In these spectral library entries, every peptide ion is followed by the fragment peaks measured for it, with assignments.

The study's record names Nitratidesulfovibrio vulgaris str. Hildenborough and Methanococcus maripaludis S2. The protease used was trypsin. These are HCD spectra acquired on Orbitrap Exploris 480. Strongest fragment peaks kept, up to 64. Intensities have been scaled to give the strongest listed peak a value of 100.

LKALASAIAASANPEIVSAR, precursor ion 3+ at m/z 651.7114
<pre>
102.055 Th, 7 Imm-E
110.072 Th, 6
113.071 Th, 6
120.081 Th, 10
129.103 Th, 49
131.082 Th, 19 internal AS-CO
136.076 Th, 9
147.113 Th, 8
157.134 Th, 5 internal AL-CO
159.077 Th, 18 internal AS
175.120 Th, 11 y1
185.129 Th, 7 internal AL
189.088 Th, 5
212.104 Th, 8 internal NP
217.082 Th, 7
227.104 Th, 9 internal PE
242.187 Th, 7 b2
333.190 Th, 10 y3
377.219 Th, 5 y7-H2O++
386.224 Th, 39 y7++
414.237 Th, 8
420.274 Th, 6 b9++
426.218 Th, 9
432.259 Th, 19 y4
545.344 Th, 29 y5
623.339 Th, 5
634.346 Th, 6
642.344 Th, 10
655.417 Th, 22 b7
656.387 Th, 9
674.389 Th, 14 y6
687.391 Th, 6
726.462 Th, 6
737.421 Th, 6
743.422 Th, 11
753.427 Th, 5 y7-H2O
768.503 Th, 18 b8
771.440 Th, 100 y7
786.441 Th, 8
786.765 Th, 6
800.468 Th, 6
809.449 Th, 6
809.773 Th, 6
815.453 Th, 17
839.543 Th, 16 b9
840.500 Th, 7
844.466 Th, 8
845.510 Th, 6
869.444 Th, 6
870.440 Th, 7
885.484 Th, 33 y8
896.453 Th, 12
910.580 Th, 10 b10
929.041 Th, 6
953.488 Th, 5
956.524 Th, 10 y9
979.597 Th, 6 b11-H2O
997.606 Th, 6 b11
1043.554 Th, 14 y10
1050.623 Th, 8
1064.599 Th, 5
1114.608 Th, 10
1182.692 Th, 6 b13
1185.623 Th, 5 y12
</pre>
How sure: 0.99

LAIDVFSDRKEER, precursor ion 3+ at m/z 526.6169
<pre>
104.053 Th, 3
110.072 Th, 3
120.081 Th, 4 Imm-F
129.102 Th, 11
136.076 Th, 5
147.113 Th, 4
157.134 Th, 28 a2
173.129 Th, 3
175.088 Th, 2
175.119 Th, 9 y1
185.129 Th, 22 b2
187.109 Th, 1
187.145 Th, 2
201.123 Th, 2 internal ID-CO
215.140 Th, 1
229.118 Th, 4 internal ID
240.136 Th, 2
246.125 Th, 3
274.121 Th, 2
278.154 Th, 1
300.155 Th, 3 internal AID
304.163 Th, 12 y2
328.188 Th, 1 internal IDV
359.204 Th, 10 y5++
400.656 Th, 2
413.242 Th, 2 b4
460.234 Th, 5 y7++
465.244 Th, 2 y11+++
509.220 Th, 1
517.245 Th, 4
517.754 Th, 2
520.301 Th, 3
520.626 Th, 2
533.768 Th, 17 y8++
561.301 Th, 2 y4
563.322 Th, 2
574.791 Th, 2 y9-NH3++
583.303 Th, 48 y9++
611.309 Th, 1
631.812 Th, 3 y10-H2O++
632.306 Th, 6 y10-NH3++
640.817 Th, 69 y10++
657.404 Th, 1
679.351 Th, 1
688.352 Th, 4 y11-H2O++
688.851 Th, 5 y11-NH3++
697.359 Th, 100 y11++
717.396 Th, 2 y5
723.872 Th, 4 y12-H2O++
732.878 Th, 68 y12++
762.381 Th, 2
771.410 Th, 1
778.396 Th, 2
838.414 Th, 4
849.431 Th, 2
853.394 Th, 3
862.450 Th, 1
902.431 Th, 1 y7-NH3
939.456 Th, 1
977.474 Th, 2
1049.515 Th, 2
1090.562 Th, 4
1161.594 Th, 2
1290.625 Th, 1
</pre>
How sure: 0.99

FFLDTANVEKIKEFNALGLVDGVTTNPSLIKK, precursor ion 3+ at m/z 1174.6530
<pre>
120.081 Th, 26 Imm-F
129.103 Th, 44 y1-H2O
267.150 Th, 54 a2
275.208 Th, 22 y2
295.145 Th, 65 b2
330.130 Th, 13
388.292 Th, 16 y3
408.229 Th, 12 b3
523.258 Th, 24 b4
624.299 Th, 17 b5
677.329 Th, 12 b6-H2O
685.465 Th, 47 y6
695.345 Th, 21 b6
703.374 Th, 12
771.447 Th, 13 y15++
799.497 Th, 13 y7
809.380 Th, 15 b7
890.448 Th, 12 b8-H2O
900.551 Th, 16 y8
908.453 Th, 27 b8
934.482 Th, 13 b16++
959.469 Th, 14
977.538 Th, 15
991.034 Th, 25 b17++
1001.600 Th, 58 y9
1019.544 Th, 19 b18++
1058.535 Th, 18
1059.567 Th, 16
1062.091 Th, 15
1062.578 Th, 21
1067.553 Th, 13 b19-NH3++
1073.605 Th, 12
1076.086 Th, 19 b19++
1076.599 Th, 33 y30+++
1082.516 Th, 11
1100.671 Th, 14 y10
1113.595 Th, 11
1117.598 Th, 12
1123.146 Th, 16
1125.611 Th, 21 b20++
1157.694 Th, 72 y11
1165.604 Th, 19 b10
1166.090 Th, 11
1168.614 Th, 16
1168.975 Th, 46 parent-NH3+++
1183.133 Th, 40 b21++
1243.698 Th, 22
1261.673 Th, 17
1272.716 Th, 100 y12
1278.656 Th, 22 b11
1279.682 Th, 21
1307.744 Th, 12 y24++
1371.793 Th, 68 y13
1406.765 Th, 11 b12
1414.322 Th, 12 y26++
1414.804 Th, 19
1419.742 Th, 15
1449.819 Th, 19 y27++
1450.279 Th, 18
1484.859 Th, 15 y14
1541.893 Th, 57 y15
1557.855 Th, 12 y29++
1614.911 Th, 15
1654.983 Th, 12 y16
</pre>
How sure: 0.98

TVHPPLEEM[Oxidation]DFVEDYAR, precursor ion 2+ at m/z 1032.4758
<pre>
110.071 Th, 40 Imm-H
114.779 Th, 3
129.102 Th, 4
138.066 Th, 3
147.113 Th, 2
173.129 Th, 2 a2
175.119 Th, 6 y1
235.120 Th, 9 internal HP
244.130 Th, 2
265.130 Th, 6
276.146 Th, 4
320.172 Th, 13 b3-H2O
338.183 Th, 81 b3
362.183 Th, 8
409.220 Th, 18 y3
435.236 Th, 3 b4
437.242 Th, 3 internal PPLE
524.247 Th, 5 y4
566.283 Th, 2 internal PPLEE
653.291 Th, 3 y5
752.357 Th, 2 y6
772.393 Th, 3
774.412 Th, 3 b7
783.363 Th, 3 y13-CH4SO++
815.360 Th, 6 y13++
828.355 Th, 2
831.888 Th, 57 y14-CH4SO++
854.888 Th, 3 y14-H2O++
855.384 Th, 4 y14-H2O++ 13C
860.471 Th, 2
863.889 Th, 100 y14++
891.415 Th, 4
899.429 Th, 12 y7
900.423 Th, 15 y15-CH4SO++
923.414 Th, 8 y15-H2O++
932.419 Th, 22 y15++
1000.477 Th, 30 parent-CH4SO++
1000.977 Th, 43 parent-CH4SO++ 13C
1014.456 Th, 3 y8
1015.480 Th, 3
1023.490 Th, 4
1023.989 Th, 9
1024.473 Th, 4
1097.503 Th, 2
1161.492 Th, 3 y9
1178.593 Th, 3
1204.594 Th, 3
1205.617 Th, 2
1226.528 Th, 3 y10-CH4SO
1254.549 Th, 2
1290.523 Th, 3 y10
1291.553 Th, 2
1318.538 Th, 3
1355.573 Th, 2 y11-CH4SO
1407.729 Th, 2
1419.594 Th, 2
1468.652 Th, 2
1565.712 Th, 6 y13-CH4SO
1629.721 Th, 7 y13
1662.777 Th, 19 y14-CH4SO
1664.718 Th, 5
1726.779 Th, 21 y14
1727.760 Th, 23
1728.727 Th, 8
</pre>
How sure: 0.99